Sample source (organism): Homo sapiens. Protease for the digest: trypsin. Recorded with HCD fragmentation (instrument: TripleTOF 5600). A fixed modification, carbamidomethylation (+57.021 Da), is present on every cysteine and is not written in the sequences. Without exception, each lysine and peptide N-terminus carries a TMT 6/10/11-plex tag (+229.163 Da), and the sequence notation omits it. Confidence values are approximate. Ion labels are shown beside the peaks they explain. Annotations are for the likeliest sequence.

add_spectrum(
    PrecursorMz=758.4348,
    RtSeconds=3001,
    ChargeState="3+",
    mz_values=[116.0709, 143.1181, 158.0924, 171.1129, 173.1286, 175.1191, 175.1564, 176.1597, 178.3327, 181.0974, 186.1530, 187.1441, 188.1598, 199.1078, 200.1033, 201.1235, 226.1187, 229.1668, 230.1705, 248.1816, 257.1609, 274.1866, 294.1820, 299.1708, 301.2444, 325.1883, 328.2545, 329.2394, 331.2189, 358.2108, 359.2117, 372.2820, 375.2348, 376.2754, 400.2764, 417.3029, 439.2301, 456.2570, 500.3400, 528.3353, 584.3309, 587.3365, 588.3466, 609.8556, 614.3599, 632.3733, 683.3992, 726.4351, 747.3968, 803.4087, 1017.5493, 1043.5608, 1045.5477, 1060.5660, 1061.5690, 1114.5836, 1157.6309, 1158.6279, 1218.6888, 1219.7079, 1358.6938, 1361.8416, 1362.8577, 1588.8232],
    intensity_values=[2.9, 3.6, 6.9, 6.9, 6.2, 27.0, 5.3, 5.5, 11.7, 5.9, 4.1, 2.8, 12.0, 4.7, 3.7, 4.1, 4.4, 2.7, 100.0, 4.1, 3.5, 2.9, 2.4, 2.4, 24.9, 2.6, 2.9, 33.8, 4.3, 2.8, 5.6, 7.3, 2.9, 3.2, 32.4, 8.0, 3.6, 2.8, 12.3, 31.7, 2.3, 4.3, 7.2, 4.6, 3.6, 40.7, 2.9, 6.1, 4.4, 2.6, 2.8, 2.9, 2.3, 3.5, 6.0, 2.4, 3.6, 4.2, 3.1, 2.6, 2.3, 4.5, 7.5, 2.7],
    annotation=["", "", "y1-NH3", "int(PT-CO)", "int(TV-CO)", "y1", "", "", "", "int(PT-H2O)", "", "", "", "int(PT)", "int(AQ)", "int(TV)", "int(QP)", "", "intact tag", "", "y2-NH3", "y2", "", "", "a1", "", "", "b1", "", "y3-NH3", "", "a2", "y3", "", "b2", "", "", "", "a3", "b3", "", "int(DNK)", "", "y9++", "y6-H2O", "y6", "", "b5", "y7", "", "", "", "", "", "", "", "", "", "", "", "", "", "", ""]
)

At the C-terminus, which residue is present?
Arginine (R)

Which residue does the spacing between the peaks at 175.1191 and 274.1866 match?
The two peaks differ by 99.0675; this matches valine (V), residue mass 99.0684.

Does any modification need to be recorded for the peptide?
No, none.

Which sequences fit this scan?
VAQPTITDNKDGTVTVR (99%)

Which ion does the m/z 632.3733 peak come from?
The peak at m/z 632.3733 comes from y6, that is, the last 6 residues (GTVTVR), charge 1+.

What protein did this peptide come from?
Filamin-A (FLNA, P21333), residues 1815 to 1831.